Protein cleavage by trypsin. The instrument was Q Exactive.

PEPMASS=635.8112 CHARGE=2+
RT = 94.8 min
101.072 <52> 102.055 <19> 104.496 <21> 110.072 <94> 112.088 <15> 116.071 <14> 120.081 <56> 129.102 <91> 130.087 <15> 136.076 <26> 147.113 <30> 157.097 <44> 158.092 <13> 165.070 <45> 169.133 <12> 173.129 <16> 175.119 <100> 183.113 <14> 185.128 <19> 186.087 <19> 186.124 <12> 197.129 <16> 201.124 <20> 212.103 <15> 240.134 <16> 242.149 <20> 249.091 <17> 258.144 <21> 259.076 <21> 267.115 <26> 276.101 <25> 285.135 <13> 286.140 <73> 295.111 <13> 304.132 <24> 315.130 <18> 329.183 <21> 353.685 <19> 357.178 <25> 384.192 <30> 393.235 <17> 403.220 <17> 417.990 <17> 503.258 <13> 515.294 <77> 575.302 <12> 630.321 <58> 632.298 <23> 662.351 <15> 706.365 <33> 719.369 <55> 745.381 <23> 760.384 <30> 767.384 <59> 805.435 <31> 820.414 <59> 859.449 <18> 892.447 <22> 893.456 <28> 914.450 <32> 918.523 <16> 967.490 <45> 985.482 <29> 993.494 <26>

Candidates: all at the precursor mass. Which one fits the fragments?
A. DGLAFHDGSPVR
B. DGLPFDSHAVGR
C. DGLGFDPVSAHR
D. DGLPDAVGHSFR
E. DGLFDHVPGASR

The answer is A.

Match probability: 99%
Matched peaks: {"175.119": "y1", "110.072": "imm. H", "515.294": "y5", "286.140": "b3", "767.384": "y7", "630.321": "y6", "120.081": "imm. F", "914.450": "y8", "384.192": "y7^2", "985.482": "y9", "357.178": "b4", "329.183": "a4", "258.144": "a3", "242.149": "int GLA", "112.088": "imm. R-17", "158.092": "y1-17"}
Looks chimeric with: VRHPSEVLQVGQEVEAK [z=3] - y1 147.113, b3 393.235, y5 575.302, b6 706.365, y7 760.384, b7 805.435, y8 859.449, b8 918.523